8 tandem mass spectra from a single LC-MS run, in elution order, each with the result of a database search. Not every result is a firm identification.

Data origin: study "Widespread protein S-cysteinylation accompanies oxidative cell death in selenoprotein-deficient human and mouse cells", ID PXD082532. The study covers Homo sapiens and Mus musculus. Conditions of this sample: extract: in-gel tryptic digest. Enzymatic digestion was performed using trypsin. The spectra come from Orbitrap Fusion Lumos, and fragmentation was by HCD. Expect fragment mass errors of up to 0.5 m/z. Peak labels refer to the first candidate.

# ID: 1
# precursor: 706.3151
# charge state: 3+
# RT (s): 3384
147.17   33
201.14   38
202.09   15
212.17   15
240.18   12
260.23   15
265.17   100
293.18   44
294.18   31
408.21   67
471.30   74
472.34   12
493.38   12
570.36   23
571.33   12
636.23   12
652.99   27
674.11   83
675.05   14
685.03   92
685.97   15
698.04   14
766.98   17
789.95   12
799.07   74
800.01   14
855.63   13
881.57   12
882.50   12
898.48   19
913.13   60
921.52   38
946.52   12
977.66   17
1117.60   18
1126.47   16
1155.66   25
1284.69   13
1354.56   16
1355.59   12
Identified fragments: y1+ +K = 147.17, y2+ +I = 260.23, y4+ +PN = 471.30, y5+ +V = 570.36, y8+ +NM(ox)D = 946.52, y11++ +STH = 636.23, y12++ +P = 685.03, y13++ +C(nem) = 799.07, y14++ +I = 855.63, y15++ +D = 913.13, y16++ +E = 977.66, b2+ +YE = 293.18, b3+ +D = 408.21, y13-H2O++ = 789.95, a2+ = 265.17, y4+ M+1 = 472.34
Putative peptide: YEDIC(nem)PSTHNM(ox)DVPNIK (confident)
PTMs: N-ethylmaleimide on C5 and oxidation on M11; Matched intensity: 57%; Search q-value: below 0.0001

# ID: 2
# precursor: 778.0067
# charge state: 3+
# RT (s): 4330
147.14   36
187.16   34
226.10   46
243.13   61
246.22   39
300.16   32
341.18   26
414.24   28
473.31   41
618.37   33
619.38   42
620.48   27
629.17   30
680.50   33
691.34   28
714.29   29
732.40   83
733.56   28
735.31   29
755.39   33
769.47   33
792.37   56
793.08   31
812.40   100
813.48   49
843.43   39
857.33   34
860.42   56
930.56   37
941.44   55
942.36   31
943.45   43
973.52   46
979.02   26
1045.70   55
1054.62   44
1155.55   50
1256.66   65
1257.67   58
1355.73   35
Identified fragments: y1+ +K = 147.14, y2+ +V = 246.22, y5+ +ENE = 618.37, y6+ +H = 755.39, y7+ +G = 812.40, y8+ +E = 941.44, y9+ +L = 1054.62, y10+ +T = 1155.55, y11+ +T = 1256.66, y11++ = 629.17, y12+ +V = 1355.73, y13++ +C(nem) = 792.37, y14++ +E = 857.33, y15++ +F = 930.56, y17++ +DD = 1045.70, b2+ +NQ = 243.13, b4+ +DD = 473.31, y16-H2O++ = 979.02, y17-H2O+++ = 691.34, b2-NH3+ = 226.10, b3-NH3+ = 341.18, y7+ M+1 = 813.48, y8+ M+1 = 942.36, y11+ M+1 = 1257.67
Putative peptide: NQDDFEC(nem)VTTLEGHENEVK (confident)
PTMs: N-ethylmaleimide on C7; Matched intensity: 64%; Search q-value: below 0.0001

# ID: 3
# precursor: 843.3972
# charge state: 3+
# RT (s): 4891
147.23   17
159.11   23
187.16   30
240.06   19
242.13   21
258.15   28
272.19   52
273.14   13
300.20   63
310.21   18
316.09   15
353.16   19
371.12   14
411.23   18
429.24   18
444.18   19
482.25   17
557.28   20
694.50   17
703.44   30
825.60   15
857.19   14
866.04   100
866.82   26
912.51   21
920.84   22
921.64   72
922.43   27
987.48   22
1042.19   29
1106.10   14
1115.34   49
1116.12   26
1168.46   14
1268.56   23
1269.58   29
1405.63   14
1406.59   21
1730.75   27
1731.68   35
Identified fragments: y1+ +K = 147.23, y2+ +Y = 310.21, y3+ +T = 411.23, y4+ +A = 482.25, y4++ = 242.13, y10+ = 1268.56, y11+ +H = 1405.63, y11++ = 703.44, y14+ +PDL = 1730.75, y14++ = 866.04, y18++ = 1115.34, b2+ +IW = 300.20, b3+ +E = 429.24, b4+ +Q = 557.28, y11-H2O++ = 694.50, y15-H2O++ = 920.84, y18-H2O++ = 1106.10, a2+ = 272.19, immonium W = 159.11, y14+ M+1 = 1731.68
Putative peptide: IWEQIQPDLHTNDEC(nem)VATYK (confident)
PTMs: N-ethylmaleimide on C15; Matched intensity: 56%; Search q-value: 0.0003

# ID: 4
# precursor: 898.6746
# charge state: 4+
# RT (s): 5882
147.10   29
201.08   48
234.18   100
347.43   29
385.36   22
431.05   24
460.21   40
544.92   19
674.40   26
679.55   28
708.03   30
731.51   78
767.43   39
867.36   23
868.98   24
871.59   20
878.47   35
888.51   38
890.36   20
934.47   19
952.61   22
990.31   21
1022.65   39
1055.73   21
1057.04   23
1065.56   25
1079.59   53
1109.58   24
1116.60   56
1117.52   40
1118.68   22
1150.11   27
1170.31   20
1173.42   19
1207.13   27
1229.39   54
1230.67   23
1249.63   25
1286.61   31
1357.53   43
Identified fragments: y1+ +K = 147.10, y2+ +S = 234.18, y3+ +I = 347.43, y4+ +L = 460.21, y6+ +TL = 674.40, y7+ +G = 731.51, y8+ +M(ox) = 878.47, y10+ +SG = 1022.65, y11+ +G = 1079.59, b7+ = 888.51, b8+ +C(nem) = 1116.60, b9+ +L = 1229.39, b10++ +Q = 679.55, b11++ +G = 708.03, b17-H2O++ = 1055.73, b10+ or b25++ = 1357.53, b8+ M+1 = 1117.52
Putative peptide: KEAESC(nem)DC(nem)LQGFQLTHSLGGGTGSGM(ox)GTLLISK (likely) or KEAESC(nem)DC(nem)LQGFQLTHSLGGGTGSGM(ox)GTLLLSK (unlikely)

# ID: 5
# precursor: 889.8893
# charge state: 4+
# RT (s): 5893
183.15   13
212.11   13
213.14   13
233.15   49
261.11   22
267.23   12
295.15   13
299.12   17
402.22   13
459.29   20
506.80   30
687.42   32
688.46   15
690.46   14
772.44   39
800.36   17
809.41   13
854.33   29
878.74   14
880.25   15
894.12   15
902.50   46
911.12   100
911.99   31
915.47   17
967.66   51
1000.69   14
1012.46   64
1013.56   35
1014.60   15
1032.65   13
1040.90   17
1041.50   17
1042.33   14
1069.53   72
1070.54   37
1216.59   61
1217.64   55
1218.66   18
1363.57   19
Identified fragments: y4+ = 402.22, y5+ +G = 459.29, y6+ +C(nem) = 687.42, y7+ +I = 800.36, y9+ +PD = 1012.46, y9++ = 506.80, y10+ +G = 1069.53, y11+ +F = 1216.59, y12+ +M(ox) = 1363.57, y21+++ = 809.41, b2+ +LF = 261.11, b16++ = 902.50, b18++ +YN = 1040.90, a2+ = 233.15, y8+ or b8+ = 915.47, y6+ M+1 = 688.46, y9+ M+1 = 1013.56, y10+ M+1 = 1070.54, y11+ M+1 = 1217.64
Putative peptide: LFPNSLDQTDM(ox)HGDSEYNIM(ox)FGPDIC(nem)GPGTK (probable)
PTMs: oxidation on M11, oxidation on M20 and N-ethylmaleimide on C26; Matched intensity: 57%; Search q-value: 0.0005

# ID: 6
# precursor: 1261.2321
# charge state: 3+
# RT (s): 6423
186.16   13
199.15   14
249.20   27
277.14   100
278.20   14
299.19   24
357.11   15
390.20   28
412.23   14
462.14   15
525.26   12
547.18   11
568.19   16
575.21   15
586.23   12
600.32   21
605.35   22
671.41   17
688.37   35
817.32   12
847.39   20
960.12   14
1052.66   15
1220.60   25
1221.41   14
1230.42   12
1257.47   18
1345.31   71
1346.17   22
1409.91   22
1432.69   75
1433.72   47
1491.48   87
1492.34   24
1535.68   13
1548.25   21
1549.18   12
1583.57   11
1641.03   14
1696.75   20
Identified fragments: y5+ = 605.35, y7+ +EI = 847.39, y10+ +EED = 1220.60, y12+ +PD = 1432.69, y16++ = 1052.66, y21++ = 1345.31, y22++ +E = 1409.91, y23++ +Y = 1491.48, y25++ +AI = 1583.57, y27++ +IN = 1696.75, b2+ +FE = 277.14, b3+ +I = 390.20, b6+ +INA = 688.37, b5-NH3+ = 600.32, b6-NH3+ = 671.41, a2+ = 249.20, y10+ M+1 = 1221.41, y12+ M+1 = 1433.72
Putative peptide: FEIINAIYEPTEEEC(nem)EWKPDEEDEISEELK (probable)
PTMs: N-ethylmaleimide on C15; Matched intensity: 66%; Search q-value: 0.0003

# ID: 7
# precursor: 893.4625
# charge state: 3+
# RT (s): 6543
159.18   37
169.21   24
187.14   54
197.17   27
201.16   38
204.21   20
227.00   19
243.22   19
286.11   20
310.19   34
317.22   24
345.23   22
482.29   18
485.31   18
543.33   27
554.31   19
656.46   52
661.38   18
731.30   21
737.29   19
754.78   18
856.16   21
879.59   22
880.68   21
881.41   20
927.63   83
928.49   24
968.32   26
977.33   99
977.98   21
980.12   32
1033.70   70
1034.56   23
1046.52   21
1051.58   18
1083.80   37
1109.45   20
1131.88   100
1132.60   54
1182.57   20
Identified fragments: y3+ +GLK = 317.22, y6+ +PEL = 656.46, y18++ = 977.33, y19++ +I = 1033.70, y21++ +PV = 1131.88, y22++ +T = 1182.57, b2+ +GE = 187.14, y2-NH3+ = 243.22, b2-H2O+ = 169.21, b20-H2O++ = 1051.58, a2+ or y3++ = 159.18, y8+ or y17++ = 927.63
Putative peptide: GEETPVIVGSALC(nem)ALEGRDPELGLK (probable)
PTMs: N-ethylmaleimide on C13; Matched intensity: 47%; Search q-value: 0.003

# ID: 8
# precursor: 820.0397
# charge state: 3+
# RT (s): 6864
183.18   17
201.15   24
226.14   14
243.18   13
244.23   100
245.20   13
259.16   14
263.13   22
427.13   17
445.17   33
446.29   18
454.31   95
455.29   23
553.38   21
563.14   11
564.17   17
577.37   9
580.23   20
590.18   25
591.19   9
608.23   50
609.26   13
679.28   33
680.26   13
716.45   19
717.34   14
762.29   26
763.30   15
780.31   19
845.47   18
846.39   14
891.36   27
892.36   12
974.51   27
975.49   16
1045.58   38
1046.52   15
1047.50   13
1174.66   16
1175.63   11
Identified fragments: y2+ +PK = 244.23, y4+ +PL = 454.31, y5+ +V = 553.38, y6+ +Y = 716.45, y7+ +E = 845.47, y8+ +E = 974.51, y9+ +A = 1045.58, y10+ +E = 1174.66, b3+ +C(nem)DT = 445.17, b4+ +Y = 608.23, b5+ +A = 679.28, b6+ +T = 780.31, y2-H2O+ = 226.14, b3-H2O+ = 427.13, b4-H2O+ = 590.18, b6-H2O+ = 762.29, b7-H2O+ = 891.36, a1+ = 201.15, a4+ = 580.23, y4+ M+1 = 455.29, b4-H2O+ M+1 = 591.19, b4+ M+1 = 609.26, b5+ M+1 = 680.26, b6-H2O+ M+1 = 763.30, b7-H2O+ M+1 = 892.36, y8+ M+1 = 975.49, y9+ M+1 = 1046.52, y10+ M+1 = 1175.63
Putative peptide: C(nem)DTYATEFDLEAEEYVPLPK (confident)
PTMs: N-ethylmaleimide on C1; Matched intensity: 81%; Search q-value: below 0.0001